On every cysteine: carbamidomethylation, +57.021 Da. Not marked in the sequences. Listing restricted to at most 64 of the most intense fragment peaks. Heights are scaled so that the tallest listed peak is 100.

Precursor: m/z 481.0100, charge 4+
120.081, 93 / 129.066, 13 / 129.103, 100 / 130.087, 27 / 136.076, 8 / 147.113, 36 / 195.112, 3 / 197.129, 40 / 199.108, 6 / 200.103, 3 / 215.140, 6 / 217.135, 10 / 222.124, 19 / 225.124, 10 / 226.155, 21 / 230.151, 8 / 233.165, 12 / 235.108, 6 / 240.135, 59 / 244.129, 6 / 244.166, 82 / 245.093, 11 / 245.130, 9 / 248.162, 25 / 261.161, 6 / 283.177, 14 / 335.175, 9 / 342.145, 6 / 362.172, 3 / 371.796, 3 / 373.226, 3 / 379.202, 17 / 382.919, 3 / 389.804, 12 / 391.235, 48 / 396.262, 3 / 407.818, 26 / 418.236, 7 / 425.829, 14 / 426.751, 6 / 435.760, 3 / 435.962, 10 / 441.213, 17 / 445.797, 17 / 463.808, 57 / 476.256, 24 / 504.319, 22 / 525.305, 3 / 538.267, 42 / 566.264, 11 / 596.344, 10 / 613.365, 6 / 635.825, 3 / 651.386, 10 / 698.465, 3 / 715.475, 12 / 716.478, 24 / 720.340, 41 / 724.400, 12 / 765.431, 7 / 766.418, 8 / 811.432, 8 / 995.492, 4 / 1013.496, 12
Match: EKPGKLEAQSSNFLFPK at M+1
Est. probability: 0.45
Alternative assignments: EKPGKLEAQ[Deamidated]SSNFLFPK (confidence 0.25); EKPGKLEAQSSN[Deamidated]FLFPK (confidence 0.20)
Source protein: Pro-interleukin-16 (IL16, Q14005); Residues: 113-129; Organism: Homo sapiens; Measured neutral mass: 1920.011 Da (M+1 peak)
Interpreted peaks for the first candidate: 120.081 -> immonium F; 129.103 -> y1-H2O+; 130.087 -> y1-NH3+; 147.113 -> y1+; 226.155 -> y2-H2O+; 230.151 -> a2+; 240.135 -> b2-H2O+; 244.166 -> y2+; 283.177 -> internal-KPG; 373.226 -> y3-H2O+; 391.235 -> y3+; 396.262 -> internal-PGKL; 418.236 -> b8-H2O++; 476.256 -> p-H2O++++; 504.319 -> y4+; 525.305 -> internal-PGKLE; 596.344 -> internal-PGKLEA; 651.386 -> y5+; 765.431 -> y6+

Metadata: Organism of origin: Homo sapiens. Proteins were digested with trypsin. Fragmentation used: HCD.